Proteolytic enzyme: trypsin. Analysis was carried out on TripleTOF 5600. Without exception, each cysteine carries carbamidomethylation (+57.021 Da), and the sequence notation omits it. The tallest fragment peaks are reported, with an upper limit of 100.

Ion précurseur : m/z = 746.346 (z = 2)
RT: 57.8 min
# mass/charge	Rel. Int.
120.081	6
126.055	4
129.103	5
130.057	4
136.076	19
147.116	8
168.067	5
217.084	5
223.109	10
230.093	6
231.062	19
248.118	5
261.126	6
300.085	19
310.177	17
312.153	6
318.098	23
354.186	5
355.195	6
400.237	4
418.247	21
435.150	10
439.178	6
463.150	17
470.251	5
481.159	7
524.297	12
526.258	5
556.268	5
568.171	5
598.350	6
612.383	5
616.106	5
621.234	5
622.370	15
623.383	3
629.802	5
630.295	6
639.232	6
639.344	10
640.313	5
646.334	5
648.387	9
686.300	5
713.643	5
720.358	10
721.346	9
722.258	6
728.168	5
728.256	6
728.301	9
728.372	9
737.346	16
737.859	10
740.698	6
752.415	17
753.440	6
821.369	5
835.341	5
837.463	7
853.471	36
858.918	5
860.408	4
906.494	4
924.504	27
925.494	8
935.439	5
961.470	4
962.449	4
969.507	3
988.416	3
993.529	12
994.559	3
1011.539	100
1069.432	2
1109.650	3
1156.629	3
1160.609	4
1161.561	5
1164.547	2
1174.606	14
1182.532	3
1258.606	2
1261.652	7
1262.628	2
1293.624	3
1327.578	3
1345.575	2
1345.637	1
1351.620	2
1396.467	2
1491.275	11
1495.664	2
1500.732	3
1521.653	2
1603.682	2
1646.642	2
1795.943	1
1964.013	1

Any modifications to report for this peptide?
No, nothing to report.

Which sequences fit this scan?
DDSYSATLDTLYK (99%)

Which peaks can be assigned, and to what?
129.103 [y1-H2O]; 136.076 [immonium Y]; 217.084 [int(DT)]; 231.062 [b2]; 300.085 [b3-H2O]; 310.177 [y2]; 318.098 [b3]; 463.150 [b4-H2O]; 481.159 [b4]; 639.232 [b6]; 639.344 [y5]; 722.258 [b7-H2O]; 737.346 [prec-H2O^2]; 752.415 [y6]; 835.341 [b8-H2O]; 853.471 [y7]; 906.494 [y8-H2O]; 924.504 [y8]; 993.529 [y9-H2O]; 1011.539 [y9]; 1069.432 [b10]; 1174.606 [y10]; 1182.532 [b11]; 1261.652 [y11]; 1327.578 [b12-H2O]; 1345.575 [b12]

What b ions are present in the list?
b2, b3, b4, b6, b10, b11 and b12.

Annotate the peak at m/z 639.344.
The peak at m/z 639.344 is assigned to y5, which represents the last 5 residues (DTLYK), charge 1+.